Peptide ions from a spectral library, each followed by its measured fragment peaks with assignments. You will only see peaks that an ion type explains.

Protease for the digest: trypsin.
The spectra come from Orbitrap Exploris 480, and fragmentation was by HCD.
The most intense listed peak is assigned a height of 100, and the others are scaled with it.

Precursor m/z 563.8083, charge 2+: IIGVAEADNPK
199.180 = 100 = a2
900.441 = 85 = y9
744.352 = 39 = y7
227.175 = 25 = b2
129.102 = 22 = y1-H2O
284.197 = 21 = b3
244.165 = 14 = y2
212.103 = 13 = int. NP
673.313 = 13 = y6
544.272 = 12 = y5
1013.521 = 11 = y10
358.209 = 9 = y3
147.113 = 8 = y1
843.421 = 6 = y8
228.135 = 4 = int. GVA
201.087 = 4 = int. AE
171.112 = 4 = int. IG
130.087 = 4 = y1-NH3
Estimated probability: 99%

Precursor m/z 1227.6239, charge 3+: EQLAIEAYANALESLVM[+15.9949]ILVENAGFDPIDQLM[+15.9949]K
860.454 = 100 = y7
353.181 = 68 = b3-H2O
1179.574 = 63 = y10
424.217 = 54 = b4-H2O
442.228 = 53 = b4
796.459 = 45 = y7-CH4SO
258.109 = 43 = b2
975.486 = 39 = y8
650.317 = 35 = y5
1174.571 = 30 = b11
535.289 = 30 = y4
555.315 = 29 = b5
371.191 = 29 = b3
1592.772 = 26 = y14
1365.654 = 26 = y12 isotope
240.098 = 25 = b2-H2O
1493.700 = 25 = y13
755.392 = 24 = b7
1364.655 = 24 = y12
1115.580 = 24 = y10-CH4SO
294.149 = 23 = y2
1250.605 = 23 = y11
918.465 = 21 = b8
586.323 = 19 = y5-CH4SO
537.301 = 18 = b5-H2O
989.504 = 18 = b9
684.361 = 18 = b6
147.113 = 18 = y1
1706.849 = 18 = y15 isotope
360.197 = 16 = int. LVM[+15.9949]
261.126 = 15 = int. M[+15.9949]I
1705.857 = 15 = y15
1058.551 = 14 = y9-CH4SO
136.076 = 14 = imm. Y
374.211 = 14 = int. M[+15.9949]IL
247.112 = 14 = int. VM[+15.9949]
1156.559 = 13 = b11-H2O
129.102 = 13 = y1-H2O
Estimated probability: 99%

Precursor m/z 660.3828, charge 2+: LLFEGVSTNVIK
199.180 = 100 = a2
120.081 = 80 = imm. F
817.478 = 74 = y8
227.175 = 63 = b2
1093.587 = 59 = y10
946.519 = 40 = y9
249.123 = 30 = int. FE-CO
277.119 = 24 = int. FE
129.102 = 19 = y1-H2O
233.164 = 13 = int. LF-CO
147.113 = 12 = y1
402.197 = 12 = int. VSTN
334.139 = 10 = int. FEG
760.461 = 10 = y7
260.198 = 9 = y2
261.159 = 8 = int. LF
130.086 = 7 = y1-NH3
1206.668 = 6 = y11
928.513 = 6 = y9-H2O
574.354 = 6 = y5
800.444 = 5 = y8-NH3
374.246 = 5 = b3
473.310 = 5 = y4
303.130 = 4 = int. STN
315.169 = 4 = int. TNV
1076.562 = 4 = y10-NH3
390.203 = 3 = int. LFE
359.266 = 3 = y3
Estimated probability: 99%

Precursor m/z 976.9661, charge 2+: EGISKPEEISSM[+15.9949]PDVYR
1374.655 = 100 = y12-CH4SO
1438.656 = 77 = y12
945.468 = 33 = precursor-CH4SO(2+) isotope
944.968 = 23 = precursor-CH4SO(2+)
437.251 = 16 = y3
300.155 = 14 = b3
369.175 = 14 = b4-H2O
968.463 = 14 = precursor-NH3(2+)
970.431 = 14 = y8
387.187 = 13 = b4
906.433 = 12 = y8-CH4SO
649.330 = 12 = y5
187.071 = 11 = b2
967.961 = 10 = precursor-H2O(2+)
175.119 = 7 = y1
784.378 = 7 = y13(2+) isotope
1083.520 = 7 = y9
783.877 = 7 = y13(2+)
356.143 = 6 = int. PEE
282.146 = 6 = b3-H2O
1148.560 = 6 = y10-CH4SO
1212.559 = 6 = y10
719.829 = 6 = y12(2+)
1420.639 = 6 = y12-H2O
751.879 = 5 = y13-CH4SO(2+)
515.282 = 5 = b5
497.275 = 5 = b5-H2O
827.392 = 5 = y14(2+)
338.182 = 4 = y2
795.391 = 4 = y14-CH4SO(2+)
1341.605 = 4 = y11
1277.595 = 4 = y11-CH4SO
687.826 = 3 = y12-CH4SO(2+)
883.402 = 3 = y7
469.227 = 3 = int. PEEI
329.219 = 3 = int. ISK
169.061 = 3 = b2-H2O
272.160 = 3 = a3
870.416 = 3 = b8
258.145 = 3 = int. GIS
Estimated probability: 99%